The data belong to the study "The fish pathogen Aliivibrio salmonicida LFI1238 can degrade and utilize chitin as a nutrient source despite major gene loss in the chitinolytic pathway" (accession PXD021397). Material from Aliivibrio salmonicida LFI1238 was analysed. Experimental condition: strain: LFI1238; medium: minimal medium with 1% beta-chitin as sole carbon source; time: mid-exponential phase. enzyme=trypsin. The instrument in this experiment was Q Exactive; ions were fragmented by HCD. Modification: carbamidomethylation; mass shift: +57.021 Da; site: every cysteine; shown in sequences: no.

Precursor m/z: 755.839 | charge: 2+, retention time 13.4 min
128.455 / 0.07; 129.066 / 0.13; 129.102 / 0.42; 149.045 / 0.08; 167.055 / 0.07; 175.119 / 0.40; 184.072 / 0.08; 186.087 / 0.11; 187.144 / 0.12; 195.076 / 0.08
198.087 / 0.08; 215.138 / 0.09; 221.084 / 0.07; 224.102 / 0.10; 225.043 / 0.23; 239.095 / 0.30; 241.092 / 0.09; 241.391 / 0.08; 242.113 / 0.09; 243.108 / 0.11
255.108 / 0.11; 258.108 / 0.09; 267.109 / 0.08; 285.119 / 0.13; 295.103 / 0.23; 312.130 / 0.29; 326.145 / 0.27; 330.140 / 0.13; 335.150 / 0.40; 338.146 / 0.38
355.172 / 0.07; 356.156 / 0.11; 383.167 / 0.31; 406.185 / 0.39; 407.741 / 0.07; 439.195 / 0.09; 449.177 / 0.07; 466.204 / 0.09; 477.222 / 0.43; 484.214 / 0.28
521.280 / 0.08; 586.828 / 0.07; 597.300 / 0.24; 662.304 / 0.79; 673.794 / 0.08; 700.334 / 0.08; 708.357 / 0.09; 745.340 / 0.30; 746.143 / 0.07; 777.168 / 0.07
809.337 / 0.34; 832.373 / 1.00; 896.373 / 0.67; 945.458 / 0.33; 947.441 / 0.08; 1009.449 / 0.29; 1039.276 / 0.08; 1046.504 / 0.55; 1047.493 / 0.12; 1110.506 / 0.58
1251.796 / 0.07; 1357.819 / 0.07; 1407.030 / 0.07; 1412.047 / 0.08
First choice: AGGGSATLSM[Oxidation]GQAACR
ID confidence: 0.99
Mods: oxidation on M10
Theoretical neutral mass: 1509.6664 Da
Matched intensity: 64%
Bond coverage: 13 of 15
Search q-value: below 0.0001
Neutral mass: 1509.663 Da
Order not shown by the fragments: A1-G2, G11-Q12
Peak assignments:
* 175.119 = y1+ +R
* 335.150 = y2+ +C
* 406.185 = y3+ +A
* 477.222 = y4+ +A
* 662.304 = y6+ +GQ
* 809.337 = y7+ +M[Oxidation]
* 896.373 = y8+ +S
* 1009.449 = y9+ +L
* 1110.506 = y10+ +T
* 129.066 = b2+ +AG
* 186.087 = b3+ +G
* 243.108 = b4+ +G
* 330.140 = b5+ +S
* 745.340 = y7-CH4SO+
* 832.373 = y8-CH4SO+
* 945.458 = y9-CH4SO+
* 1046.504 = y10-CH4SO+
* 312.130 = b5-H2O+
* 383.167 = b6-H2O+
* 484.214 = b7-H2O+
* 597.300 = b8-H2O+
* 187.144 = int(TL-CO)
* 215.138 = int(TL)